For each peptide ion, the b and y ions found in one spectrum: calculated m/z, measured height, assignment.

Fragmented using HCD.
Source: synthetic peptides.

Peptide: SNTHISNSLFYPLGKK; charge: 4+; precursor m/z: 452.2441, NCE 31
1) 542.366 / 999 "y5"
2) 271.687 / 348 "y5++"
3) 147.113 / 289 "y1"
4) 705.429 / 233 "y6"
5) 841.380 / 200 "b8"
6) 332.229 / 191 "y3"
7) 445.313 / 178 "y4"
8) 852.498 / 170 "y7"
9) 553.273 / 135 "b5"
10) 954.464 / 114 "b9"
11) 202.082 / 92 "b2"
12) 421.194 / 84 "b8++"
13) 353.218 / 52 "y6++"
14) 640.305 / 47 "b6"
15) 754.348 / 47 "b7"
16) 440.189 / 43 "b4"
17) 275.208 / 36 "y2"
18) 426.753 / 30 "y7++"

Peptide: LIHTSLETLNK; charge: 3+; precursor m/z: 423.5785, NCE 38
1) 261.156 / 999 "y2"
2) 147.113 / 488 "y1"
3) 364.234 / 398 "b3"
4) 475.287 / 291 "y4"
5) 374.240 / 239 "y3"
6) 552.314 / 164 "b5"
7) 604.330 / 81 "y5"

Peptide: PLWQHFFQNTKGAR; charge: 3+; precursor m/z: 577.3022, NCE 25
1) 760.381 / 999 "y12++"
2) 603.312 / 492 "y10++"
3) 816.923 / 315 "y13++"
4) 211.144 / 233 "b2"
5) 534.783 / 185 "y9++"
6) 667.342 / 184 "y11++"
7) 461.249 / 103 "y8++"
8) 774.422 / 89 "y7"
9) 921.490 / 82 "y8"
10) 397.223 / 79 "b3"
11) 431.272 / 77 "y4"
12) 525.282 / 39 "b4"
13) 542.772 / 37 "b8++"
14) 303.178 / 35 "y3"
15) 662.341 / 35 "b5"
16) 809.409 / 34 "b6"
17) 323.685 / 33 "y6++"
18) 650.317 / 32 "b10++"
19) 175.119 / 28 "y1"
20) 599.793 / 28 "b9++"

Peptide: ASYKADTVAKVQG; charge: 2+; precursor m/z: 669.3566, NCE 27
1) 631.841 / 999 "b12++"
2) 567.811 / 895 "b11++"
3) 204.098 / 692 "y2"
4) 888.479 / 652 "y9"
5) 1134.615 / 566 "b11"
6) 907.452 / 530 "b9"
7) 303.166 / 431 "y3"
8) 836.415 / 422 "b8"
9) 1035.547 / 422 "b10"
10) 508.790 / 410 "y10++"
11) 502.298 / 374 "y5"
12) 521.272 / 356 "b5"
13) 817.441 / 352 "y8"
14) 431.261 / 340 "y4"
15) 590.322 / 312 "y11++"
16) 636.299 / 265 "b6"
17) 702.414 / 224 "y7"
18) 450.235 / 179 "b4"
19) 633.838 / 134 "y12++"
20) 737.346 / 132 "b7"
21) 601.367 / 124 "y6"
22) 518.277 / 99 "b10++"
23) 1016.573 / 99 "y10"
24) 159.076 / 47 "b2"
25) 369.177 / 34 "b7++"
26) 322.140 / 32 "b3"
27) 1179.637 / 26 "y11"

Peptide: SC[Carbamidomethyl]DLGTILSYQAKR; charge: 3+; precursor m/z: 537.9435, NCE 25
1) 682.880 / 999 "y12++"
2) 568.825 / 584 "y10++"
3) 248.070 / 308 "b2"
4) 625.367 / 292 "y11++"
5) 363.097 / 229 "b3"
6) 752.405 / 113 "y6"
7) 540.314 / 88 "y9++"
8) 865.489 / 80 "y7"
9) 433.248 / 65 "y7++"
10) 489.790 / 62 "y8++"
11) 762.896 / 56 "y13++"
12) 665.373 / 48 "y5"
13) 376.706 / 39 "y6++"
14) 502.310 / 34 "y4"
15) 476.181 / 34 "b4"
16) 175.119 / 26 "y1"
17) 374.251 / 23 "y3"
18) 978.573 / 19 "y8"
19) 634.250 / 15 "b6"
20) 333.190 / 13 "y5++"
21) 747.334 / 12 "b7"
22) 303.214 / 10 "y2"
23) 533.202 / 9 "b5"
24) 1136.642 / 9 "y10"
25) 1079.621 / 4 "y9"
26) 719.356 / 2 "b13++"
27) 860.418 / 2 "b8"
28) 251.658 / 2 "y4++"
29) 947.450 / 1 "b9"

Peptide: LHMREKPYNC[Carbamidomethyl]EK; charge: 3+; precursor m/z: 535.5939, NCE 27
1) 677.816 / 999 "y10++"
2) 398.218 / 513 "b6++"
3) 405.676 / 487 "y6++"
4) 810.345 / 411 "y6"
5) 251.150 / 371 "b2"
6) 729.834 / 335 "b11++"
7) 795.429 / 283 "b6"
8) 746.345 / 246 "y11++"
9) 713.292 / 130 "y5"
10) 147.113 / 117 "y1"
11) 446.745 / 97 "b7++"
12) 550.229 / 79 "y4"
13) 528.276 / 67 "b8++"
14) 612.296 / 63 "y9++"
15) 469.724 / 36 "y7++"
16) 436.186 / 30 "y3"
17) 382.191 / 27 "b3"

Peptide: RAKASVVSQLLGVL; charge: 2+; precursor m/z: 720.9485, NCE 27
1) 605.867 / 999 "b12++"
2) 655.401 / 876 "b13++"
3) 520.814 / 644 "b10++"
4) 577.356 / 464 "b11++"
5) 712.446 / 297 "b7"
6) 1040.621 / 173 "b10"
7) 464.272 / 160 "b9++"
8) 1210.727 / 140 "b12"
9) 927.537 / 129 "b9"
10) 401.276 / 119 "y4"
11) 1153.705 / 107 "b11"
12) 231.170 / 102 "y2"
13) 613.378 / 98 "b6"
14) 132.102 / 80 "y1"
15) 799.478 / 45 "b8"
16) 427.278 / 45 "b4"
17) 288.192 / 44 "y3"
18) 356.240 / 34 "b3"
19) 514.360 / 34 "y5"
20) 729.451 / 24 "y7"
21) 642.419 / 15 "y6"
22) 400.243 / 9 "b8++"

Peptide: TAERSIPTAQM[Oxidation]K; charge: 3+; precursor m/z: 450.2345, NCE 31
1) 346.176 / 999 "y6++"
2) 658.352 / 999 "b6"
3) 545.268 / 801 "b5"
4) 691.344 / 761 "y6"
5) 594.292 / 524 "y5"
6) 493.244 / 390 "y4"
7) 173.092 / 300 "b2"
8) 588.806 / 287 "y10++"
9) 147.113 / 285 "y1"
10) 624.324 / 152 "y11++"
11) 294.148 / 149 "y2"
12) 273.138 / 140 "b5++"
13) 422.207 / 75 "y3"

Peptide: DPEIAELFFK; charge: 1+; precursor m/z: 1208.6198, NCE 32
1) 655.293 / 999 "b6"
2) 768.377 / 839 "b7"
3) 342.130 / 704 "b3"
4) 554.334 / 562 "y4"
5) 526.251 / 478 "b5"
6) 441.250 / 444 "y3"
7) 455.214 / 416 "b4"
8) 683.376 / 261 "y5"
9) 915.446 / 232 "b8"
10) 1093.593 / 198 "y9"
11) 294.181 / 191 "y2"
12) 754.413 / 178 "y6"
13) 867.497 / 92 "y7"
14) 147.113 / 80 "y1"
15) 213.087 / 76 "b2"
16) 1062.514 / 34 "b9"

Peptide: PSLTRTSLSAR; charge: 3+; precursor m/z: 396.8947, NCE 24
1) 546.312 / 999 "y10++"
2) 502.796 / 275 "y9++"
3) 446.254 / 69 "y8++"
4) 185.092 / 32 "b2"
5) 333.188 / 15 "y3"
6) 175.119 / 13 "y1"
7) 634.352 / 12 "y6"
8) 533.304 / 9 "y5"
9) 395.730 / 8 "y7++"
10) 372.206 / 4 "b7++"
11) 278.166 / 4 "b5++"
12) 246.156 / 3 "y2"
13) 428.748 / 3 "b8++"
14) 328.690 / 2 "b6++"
15) 472.264 / 2 "b9++"
16) 507.783 / 1 "b10++"
17) 298.176 / 1 "b3"
18) 743.405 / 1 "b7"